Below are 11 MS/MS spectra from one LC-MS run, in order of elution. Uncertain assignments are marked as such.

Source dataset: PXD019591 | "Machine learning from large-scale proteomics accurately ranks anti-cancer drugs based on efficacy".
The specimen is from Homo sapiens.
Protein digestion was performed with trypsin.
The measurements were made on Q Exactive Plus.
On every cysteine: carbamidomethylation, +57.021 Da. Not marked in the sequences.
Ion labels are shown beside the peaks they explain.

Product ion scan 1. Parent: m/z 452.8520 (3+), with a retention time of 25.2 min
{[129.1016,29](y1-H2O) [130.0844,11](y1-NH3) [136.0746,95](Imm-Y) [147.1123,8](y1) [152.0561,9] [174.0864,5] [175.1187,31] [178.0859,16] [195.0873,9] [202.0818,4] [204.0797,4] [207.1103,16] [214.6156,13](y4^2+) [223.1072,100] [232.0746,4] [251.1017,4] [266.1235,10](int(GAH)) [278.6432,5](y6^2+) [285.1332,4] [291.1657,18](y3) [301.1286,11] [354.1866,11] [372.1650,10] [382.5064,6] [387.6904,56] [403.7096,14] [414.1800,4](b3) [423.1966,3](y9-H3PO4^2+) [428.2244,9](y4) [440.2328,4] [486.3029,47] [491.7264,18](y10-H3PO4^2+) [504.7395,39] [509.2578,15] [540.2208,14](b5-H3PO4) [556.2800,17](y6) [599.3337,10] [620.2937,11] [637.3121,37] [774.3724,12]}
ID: (+42.01)-AYHS(+79.97)GYGAHGSK
Probability correct: 0.98
Theoretical neutral mass: 1355.5296 Da

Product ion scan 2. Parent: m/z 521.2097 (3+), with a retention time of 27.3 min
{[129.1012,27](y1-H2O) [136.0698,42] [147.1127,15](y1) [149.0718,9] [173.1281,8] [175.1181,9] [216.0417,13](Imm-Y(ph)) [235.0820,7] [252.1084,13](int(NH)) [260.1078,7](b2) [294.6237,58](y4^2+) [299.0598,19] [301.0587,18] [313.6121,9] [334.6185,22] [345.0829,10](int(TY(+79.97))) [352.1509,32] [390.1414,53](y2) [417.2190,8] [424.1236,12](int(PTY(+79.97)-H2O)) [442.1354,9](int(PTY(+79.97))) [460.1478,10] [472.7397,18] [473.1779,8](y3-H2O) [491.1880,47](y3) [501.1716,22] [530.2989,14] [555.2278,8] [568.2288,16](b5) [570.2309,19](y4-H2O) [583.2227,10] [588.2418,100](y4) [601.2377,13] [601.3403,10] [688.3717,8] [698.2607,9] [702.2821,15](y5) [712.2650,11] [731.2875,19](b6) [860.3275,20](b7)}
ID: MQNHGYENPTY(+79.97)K
Probability correct: 0.99
Theoretical neutral mass: 1560.6068 Da

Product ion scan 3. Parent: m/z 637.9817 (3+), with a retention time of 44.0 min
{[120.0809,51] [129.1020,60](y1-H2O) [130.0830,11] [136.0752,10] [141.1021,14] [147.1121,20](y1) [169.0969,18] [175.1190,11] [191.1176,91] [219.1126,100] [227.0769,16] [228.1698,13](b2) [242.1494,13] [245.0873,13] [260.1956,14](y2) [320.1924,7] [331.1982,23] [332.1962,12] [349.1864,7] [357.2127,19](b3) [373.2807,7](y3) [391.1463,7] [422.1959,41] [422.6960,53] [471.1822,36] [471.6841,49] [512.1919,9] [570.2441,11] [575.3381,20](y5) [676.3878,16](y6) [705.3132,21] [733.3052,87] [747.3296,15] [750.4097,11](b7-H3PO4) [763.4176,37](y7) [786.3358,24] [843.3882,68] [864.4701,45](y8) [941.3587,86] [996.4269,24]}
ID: VKEPS(+79.97)VQEATSTSDILK
Probability correct: 0.99
Theoretical neutral mass: 1910.9238 Da

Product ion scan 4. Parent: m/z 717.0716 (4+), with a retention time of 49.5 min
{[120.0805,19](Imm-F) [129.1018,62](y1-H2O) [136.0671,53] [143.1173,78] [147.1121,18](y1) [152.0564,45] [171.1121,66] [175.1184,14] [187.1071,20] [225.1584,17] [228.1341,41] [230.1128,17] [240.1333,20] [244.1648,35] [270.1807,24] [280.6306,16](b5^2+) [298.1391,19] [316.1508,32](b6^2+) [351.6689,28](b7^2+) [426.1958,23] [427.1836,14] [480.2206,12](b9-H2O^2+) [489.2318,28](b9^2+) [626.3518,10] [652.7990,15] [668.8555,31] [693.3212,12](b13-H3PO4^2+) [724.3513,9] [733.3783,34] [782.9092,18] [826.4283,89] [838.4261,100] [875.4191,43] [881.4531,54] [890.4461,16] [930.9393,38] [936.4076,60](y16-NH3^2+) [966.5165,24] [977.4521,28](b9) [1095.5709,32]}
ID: HSTPHAAFQPNS(+79.97)QIGEEMSQNSFIK
Probability correct: 0.65
Close rivals: HSTPHAAFQPNSQIGEEMS(+79.97)QNSFIK (confidence 0.15); HSTPHAAFQPNSQIGEEMSQNS(+79.97)FIK (confidence 0.10)
Localization is not certain.

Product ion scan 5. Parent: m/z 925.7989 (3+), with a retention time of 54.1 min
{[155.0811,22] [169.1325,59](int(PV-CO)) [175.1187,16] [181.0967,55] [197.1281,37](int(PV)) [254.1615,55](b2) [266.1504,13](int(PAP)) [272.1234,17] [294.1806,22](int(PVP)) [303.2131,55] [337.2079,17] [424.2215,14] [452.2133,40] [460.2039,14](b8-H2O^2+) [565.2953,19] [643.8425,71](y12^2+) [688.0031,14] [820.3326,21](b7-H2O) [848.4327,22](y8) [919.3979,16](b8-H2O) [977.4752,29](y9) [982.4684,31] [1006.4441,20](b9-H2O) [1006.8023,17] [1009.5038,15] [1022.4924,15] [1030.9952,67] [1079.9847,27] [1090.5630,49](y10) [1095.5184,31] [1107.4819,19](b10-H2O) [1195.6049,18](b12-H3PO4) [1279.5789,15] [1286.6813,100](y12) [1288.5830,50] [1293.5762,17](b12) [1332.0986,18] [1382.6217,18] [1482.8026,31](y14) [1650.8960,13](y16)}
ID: RPS(+79.97)TSQTVSTPAPVPVIESTEAIEAK
Probability correct: 0.40
Close rivals: RPSTS(+79.97)QTVSTPAPVPVIESTEAIEAK (confidence 0.30); RPST(+79.97)SQTVSTPAPVPVIESTEAIEAK (confidence 0.15); none of these (confidence 0.15)
Localization is not certain.

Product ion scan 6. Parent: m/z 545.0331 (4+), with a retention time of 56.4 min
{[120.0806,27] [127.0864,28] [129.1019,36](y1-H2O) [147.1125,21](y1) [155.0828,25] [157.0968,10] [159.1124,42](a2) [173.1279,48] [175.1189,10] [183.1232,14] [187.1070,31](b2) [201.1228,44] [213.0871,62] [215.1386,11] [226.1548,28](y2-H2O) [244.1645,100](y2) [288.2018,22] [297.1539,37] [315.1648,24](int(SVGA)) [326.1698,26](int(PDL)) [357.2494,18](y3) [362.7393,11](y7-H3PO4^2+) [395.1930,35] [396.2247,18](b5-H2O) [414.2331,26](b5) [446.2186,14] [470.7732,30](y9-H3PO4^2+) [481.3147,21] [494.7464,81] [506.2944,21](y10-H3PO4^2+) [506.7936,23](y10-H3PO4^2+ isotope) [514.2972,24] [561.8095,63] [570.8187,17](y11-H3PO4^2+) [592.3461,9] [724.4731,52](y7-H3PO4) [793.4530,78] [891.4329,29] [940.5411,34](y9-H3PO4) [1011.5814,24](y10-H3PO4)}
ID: VSVGAPDLSLEASEGS(+79.97)IKLPK
Probability correct: 0.90
Theoretical neutral mass: 2176.1028 Da

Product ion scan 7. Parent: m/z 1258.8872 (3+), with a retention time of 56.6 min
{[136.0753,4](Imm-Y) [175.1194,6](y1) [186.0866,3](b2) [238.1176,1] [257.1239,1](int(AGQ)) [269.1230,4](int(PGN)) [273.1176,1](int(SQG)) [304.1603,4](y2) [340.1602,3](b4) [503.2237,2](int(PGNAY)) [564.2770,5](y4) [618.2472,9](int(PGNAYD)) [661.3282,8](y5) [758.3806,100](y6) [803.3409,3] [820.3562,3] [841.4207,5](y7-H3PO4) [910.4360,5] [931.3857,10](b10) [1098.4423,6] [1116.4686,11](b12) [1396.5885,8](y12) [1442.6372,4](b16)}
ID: GQPGNAYDGAGQPSAAYLSMSQGAVANANST(+79.97)PPPYER
Probability correct: 0.80
Close rivals: GQPGNAYDGAGQPSAAYLSMSQGAVANANS(+79.97)TPPPYER (confidence 0.10)
Localization is not certain.

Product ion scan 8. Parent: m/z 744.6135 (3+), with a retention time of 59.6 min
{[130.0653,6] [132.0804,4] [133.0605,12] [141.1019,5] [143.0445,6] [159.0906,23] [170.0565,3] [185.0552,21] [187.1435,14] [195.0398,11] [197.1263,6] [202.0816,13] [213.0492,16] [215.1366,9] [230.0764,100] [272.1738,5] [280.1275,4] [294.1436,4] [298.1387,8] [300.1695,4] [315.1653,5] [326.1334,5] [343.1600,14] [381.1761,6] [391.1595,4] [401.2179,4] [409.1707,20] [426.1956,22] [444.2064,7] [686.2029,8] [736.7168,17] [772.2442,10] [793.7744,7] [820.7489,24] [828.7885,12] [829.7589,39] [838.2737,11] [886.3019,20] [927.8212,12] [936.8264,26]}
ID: YLSADSGDADDS(+79.97)DADLGS(+79.97)AVK
Probability correct: 0.20
Close rivals: YLS(+79.97)ADSGDADDSDADLGS(+79.97)AVK (confidence 0.15); YLSADS(+79.97)GDADDSDADLGS(+79.97)AVK (confidence 0.10); Y(+79.97)LSADSGDADDSDADLGS(+79.97)AVK (confidence 0.05); none of these (confidence 0.50)
Localization is not certain.

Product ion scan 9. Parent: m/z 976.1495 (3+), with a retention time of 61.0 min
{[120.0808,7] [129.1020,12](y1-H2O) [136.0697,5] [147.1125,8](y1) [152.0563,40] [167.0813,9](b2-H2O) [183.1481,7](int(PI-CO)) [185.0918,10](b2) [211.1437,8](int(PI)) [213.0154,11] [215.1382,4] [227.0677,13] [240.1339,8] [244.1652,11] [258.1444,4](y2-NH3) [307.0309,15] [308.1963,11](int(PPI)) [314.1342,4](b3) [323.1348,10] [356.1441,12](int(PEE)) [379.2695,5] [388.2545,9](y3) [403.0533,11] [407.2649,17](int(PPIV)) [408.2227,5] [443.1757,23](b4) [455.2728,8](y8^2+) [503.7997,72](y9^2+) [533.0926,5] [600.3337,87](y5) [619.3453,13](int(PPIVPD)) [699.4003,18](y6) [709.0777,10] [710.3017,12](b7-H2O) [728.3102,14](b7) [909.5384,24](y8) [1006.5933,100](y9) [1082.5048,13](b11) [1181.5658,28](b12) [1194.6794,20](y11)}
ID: SPEEPSTPGTVVSS(+79.97)PSISTPPIVPDIQK
Probability correct: 0.55
Close rivals: SPEEPSTPGTVVSSPS(+79.97)ISTPPIVPDIQK (confidence 0.20); SPEEPSTPGTVVS(+79.97)SPSISTPPIVPDIQK (confidence 0.10)
Localization is not certain.

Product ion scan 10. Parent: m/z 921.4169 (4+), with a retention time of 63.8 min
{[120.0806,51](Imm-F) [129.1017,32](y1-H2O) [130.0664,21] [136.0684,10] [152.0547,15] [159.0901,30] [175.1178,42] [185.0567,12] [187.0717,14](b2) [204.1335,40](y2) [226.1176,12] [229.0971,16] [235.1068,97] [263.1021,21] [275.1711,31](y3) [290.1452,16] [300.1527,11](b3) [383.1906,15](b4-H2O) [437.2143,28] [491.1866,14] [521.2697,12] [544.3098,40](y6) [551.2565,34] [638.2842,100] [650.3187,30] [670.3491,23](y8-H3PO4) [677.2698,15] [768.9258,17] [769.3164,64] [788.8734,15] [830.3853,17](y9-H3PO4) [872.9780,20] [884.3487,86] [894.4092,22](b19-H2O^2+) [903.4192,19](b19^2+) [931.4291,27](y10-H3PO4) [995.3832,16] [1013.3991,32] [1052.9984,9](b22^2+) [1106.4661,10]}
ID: EGITGPPADSSKPIGPDDAIDALSSDFTCGS(+79.97)PTAAGK
Probability correct: 0.90
Theoretical neutral mass: 3681.6393 Da

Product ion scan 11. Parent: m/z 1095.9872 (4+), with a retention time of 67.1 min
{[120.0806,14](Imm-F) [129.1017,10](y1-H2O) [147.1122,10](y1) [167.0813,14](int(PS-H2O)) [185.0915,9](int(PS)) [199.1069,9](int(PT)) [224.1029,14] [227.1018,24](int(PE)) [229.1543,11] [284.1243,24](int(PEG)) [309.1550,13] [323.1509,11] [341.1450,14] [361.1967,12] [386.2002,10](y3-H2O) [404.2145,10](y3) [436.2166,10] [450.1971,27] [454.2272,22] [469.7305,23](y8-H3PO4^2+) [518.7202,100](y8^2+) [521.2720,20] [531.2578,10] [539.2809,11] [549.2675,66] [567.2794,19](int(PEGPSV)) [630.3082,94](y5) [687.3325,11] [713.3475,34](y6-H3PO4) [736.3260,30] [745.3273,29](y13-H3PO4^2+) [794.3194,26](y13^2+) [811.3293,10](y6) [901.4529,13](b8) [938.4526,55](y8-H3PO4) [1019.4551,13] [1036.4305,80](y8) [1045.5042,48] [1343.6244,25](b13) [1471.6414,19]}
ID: FATSLPHFPGCAGPTEDELSLPEGPSVPSS(+79.97)SLPQT(+79.97)PEQEK
Probability correct: 0.25
Close rivals: FATSLPHFPGCAGPTEDELSLPEGPSVPS(+79.97)SSLPQT(+79.97)PEQEK (confidence 0.25); FATSLPHFPGCAGPTEDELSLPEGPSVPSSS(+79.97)LPQT(+79.97)PEQEK (confidence 0.10); none of these (confidence 0.40)
Localization is not certain.